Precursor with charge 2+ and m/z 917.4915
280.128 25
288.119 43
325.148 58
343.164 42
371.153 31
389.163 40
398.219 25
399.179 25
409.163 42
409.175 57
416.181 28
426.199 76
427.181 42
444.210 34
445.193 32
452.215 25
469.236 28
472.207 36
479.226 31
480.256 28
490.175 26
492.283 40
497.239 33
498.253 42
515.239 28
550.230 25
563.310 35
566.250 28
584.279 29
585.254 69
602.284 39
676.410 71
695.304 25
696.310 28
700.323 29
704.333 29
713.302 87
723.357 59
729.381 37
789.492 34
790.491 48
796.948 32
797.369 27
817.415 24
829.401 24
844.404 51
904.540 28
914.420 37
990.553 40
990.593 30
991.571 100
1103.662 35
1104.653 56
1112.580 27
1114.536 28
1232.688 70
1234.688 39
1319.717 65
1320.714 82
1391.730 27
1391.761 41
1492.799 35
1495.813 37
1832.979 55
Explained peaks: y4 (492.283), y5 +A (563.310), y6 +I (676.410), y7 +L (789.492), y9 +SN (990.553), y10 +I (1103.662), y11 +E (1232.688), y12 +S (1319.717), b3 +ENV (343.164), b4 +T (444.210), b5 +A (515.239), b6 +S (602.284), b8 +EI (844.404), b3-H2O (325.148), b4-H2O (426.199), b4-NH3 (427.181), b5-H2O (497.239), b6-H2O (584.279), b6-NH3 (585.254), b7-H2O (713.302), b9-NH3 (914.420), internal ASE (288.119), y12 13C (1320.714)
Best match: ENVTASEISNLIATFPK (prob. 99%)
PTMs: none | Elemental formula: C81H132N20O28 | Calculated monoisotopic mass: 1832.9520 Da | Mass error: +9.0 ppm

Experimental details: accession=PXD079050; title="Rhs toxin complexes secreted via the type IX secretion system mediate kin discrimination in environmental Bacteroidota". Sampled organism(s): Chryseobacterium nematophagum. Recorded for this sample: material: culture supernatant (secreted proteins); time: overnight culture; extract: TCA precipitation. Peptides were generated by digestion with trypsin. Acquisition instrument: timsTOF HT.